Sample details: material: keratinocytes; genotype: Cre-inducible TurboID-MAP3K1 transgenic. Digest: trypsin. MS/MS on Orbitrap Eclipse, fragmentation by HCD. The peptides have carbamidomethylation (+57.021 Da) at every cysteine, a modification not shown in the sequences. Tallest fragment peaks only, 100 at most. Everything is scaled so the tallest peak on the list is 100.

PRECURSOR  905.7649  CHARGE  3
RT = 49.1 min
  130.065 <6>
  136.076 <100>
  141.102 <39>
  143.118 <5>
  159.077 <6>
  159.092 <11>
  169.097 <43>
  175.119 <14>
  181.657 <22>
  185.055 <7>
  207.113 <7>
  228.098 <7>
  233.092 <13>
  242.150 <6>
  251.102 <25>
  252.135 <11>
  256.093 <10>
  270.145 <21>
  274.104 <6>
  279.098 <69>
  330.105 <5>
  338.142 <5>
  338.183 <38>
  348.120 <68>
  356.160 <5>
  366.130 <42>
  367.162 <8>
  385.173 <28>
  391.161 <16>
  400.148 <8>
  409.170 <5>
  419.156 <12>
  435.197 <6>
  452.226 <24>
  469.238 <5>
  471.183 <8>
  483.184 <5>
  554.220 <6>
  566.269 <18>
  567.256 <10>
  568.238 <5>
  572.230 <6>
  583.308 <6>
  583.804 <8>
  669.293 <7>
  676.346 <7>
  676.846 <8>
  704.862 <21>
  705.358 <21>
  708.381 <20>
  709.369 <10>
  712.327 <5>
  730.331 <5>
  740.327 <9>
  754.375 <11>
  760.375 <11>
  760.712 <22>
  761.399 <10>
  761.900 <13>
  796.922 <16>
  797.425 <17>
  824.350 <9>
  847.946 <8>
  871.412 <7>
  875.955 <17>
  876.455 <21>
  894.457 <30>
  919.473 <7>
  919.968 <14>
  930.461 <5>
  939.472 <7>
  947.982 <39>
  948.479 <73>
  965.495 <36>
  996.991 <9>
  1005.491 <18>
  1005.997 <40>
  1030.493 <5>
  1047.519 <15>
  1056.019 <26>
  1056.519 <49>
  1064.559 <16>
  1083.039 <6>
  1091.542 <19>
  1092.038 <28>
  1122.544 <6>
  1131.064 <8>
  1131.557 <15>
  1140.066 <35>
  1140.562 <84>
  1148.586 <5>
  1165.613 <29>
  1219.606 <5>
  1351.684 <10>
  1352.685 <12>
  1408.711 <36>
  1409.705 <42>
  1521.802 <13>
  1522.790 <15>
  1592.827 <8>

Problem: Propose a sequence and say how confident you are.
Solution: YDSAPATDGSGTALGWTVAWK[+14.0157]NNYR
Certainty: 0.90

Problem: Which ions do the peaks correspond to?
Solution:
| m/z | ion |
|---|---|
| 136.076 | Imm-Y |
| 141.102 | int(AP-CO) |
| 159.077 | int(SA) |
| 159.092 | Imm-W |
| 169.097 | int(AP) |
| 175.119 | y1 |
| 242.150 | int(ALG) |
| 251.102 | a2 |
| 252.135 | int(PAT-H2O) |
| 256.093 | int(DSA-H2O) |
| 270.145 | int(PAT) |
| 274.104 | int(DSA) |
| 279.098 | b2 |
| 338.183 | y2 |
| 348.120 | b3-H2O |
| 366.130 | b3 |
| 385.173 | int(PATD) |
| 419.156 | b4-H2O |
| 435.197 | y3-NH3 |
| 452.226 | y3 |
| 566.269 | y4 |
| 583.308 | y9++ |
| 676.346 | y10++ |
| 676.846 | y10++ isotope |
| 704.862 | y11++ |
| 705.358 | y11++ isotope |
| 708.381 | y5 |
| 761.399 | y12++ |
| 761.900 | y12++ isotope |
| 796.922 | y13++ |
| 797.425 | y13++ isotope |
| 875.955 | y15++ |
| 876.455 | y15++ isotope |
| 894.457 | y6 |
| 919.473 | y16++ |
| 919.968 | y16++ isotope |
| 939.472 | y17-NH3++ |
| 947.982 | y17++ |
| 948.479 | y7-NH3 |
| 965.495 | y7 |
| 996.991 | y18-NH3++ |
| 1005.491 | y18++ |
| 1005.997 | y18++ isotope |
| 1056.019 | y19++ |
| 1056.519 | y19++ isotope |
| 1064.559 | y8 |
| 1091.542 | y20++ |
| 1092.038 | y20++ isotope |
| 1131.064 | y21-H2O++ |
| 1131.557 | y21-NH3++ |
| 1140.066 | y21++ |
| 1140.562 | y21++ isotope |
| 1148.586 | y9-NH3 |
| 1165.613 | y9 |
| 1351.684 | y10 |
| 1352.685 | y10 isotope |
| 1408.711 | y11 |
| 1409.705 | y11 isotope |
| 1521.802 | y12 |
| 1592.827 | y13 |